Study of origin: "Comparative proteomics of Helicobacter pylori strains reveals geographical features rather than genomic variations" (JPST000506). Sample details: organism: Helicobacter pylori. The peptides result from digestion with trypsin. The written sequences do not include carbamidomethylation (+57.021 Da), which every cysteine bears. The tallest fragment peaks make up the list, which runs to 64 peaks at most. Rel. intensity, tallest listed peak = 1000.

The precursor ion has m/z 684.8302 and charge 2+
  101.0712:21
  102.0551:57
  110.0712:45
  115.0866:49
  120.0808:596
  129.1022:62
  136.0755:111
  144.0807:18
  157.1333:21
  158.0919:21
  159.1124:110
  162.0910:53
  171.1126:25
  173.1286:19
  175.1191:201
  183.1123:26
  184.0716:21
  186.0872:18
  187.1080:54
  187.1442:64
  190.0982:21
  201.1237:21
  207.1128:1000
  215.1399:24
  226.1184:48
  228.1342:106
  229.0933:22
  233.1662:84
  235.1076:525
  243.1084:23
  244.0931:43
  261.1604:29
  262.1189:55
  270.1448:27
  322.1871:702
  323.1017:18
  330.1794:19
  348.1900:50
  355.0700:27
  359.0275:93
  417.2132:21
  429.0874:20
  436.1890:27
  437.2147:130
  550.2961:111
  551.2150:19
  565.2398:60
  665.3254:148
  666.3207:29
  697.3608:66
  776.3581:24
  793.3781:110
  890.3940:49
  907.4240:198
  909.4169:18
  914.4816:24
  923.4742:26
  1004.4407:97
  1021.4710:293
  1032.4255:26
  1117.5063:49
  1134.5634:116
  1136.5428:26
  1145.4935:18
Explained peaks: 101.0712 = immonium Q; 120.0808 = immonium F; 158.0919 = y1-NH3; 175.1191 = y1; 207.1128 = a2; 228.1342 = int(LN); 229.0933 = int(NN); 233.1662 = int(FL-CO); 235.1076 = b2; 243.1084 = int(NQ); 244.0931 = int(QD); 261.1604 = int(FL); 322.1871 = y2; 330.1794 = b3-H2O; 348.1900 = b3; 437.2147 = y3; 550.2961 = y4; 665.3254 = y5; 776.3581 = y6-NH3; 793.3781 = y6; 890.3940 = y7-NH3; 907.4240 = y7; 1004.4407 = y8-NH3; 1021.4710 = y8; 1134.5634 = y9
Possible peptides:
1) SFLNNQDLDFR - confident, 99%
Calculated monoisotopic mass: 1367.6470 Da
Bonds covered: 9 of 10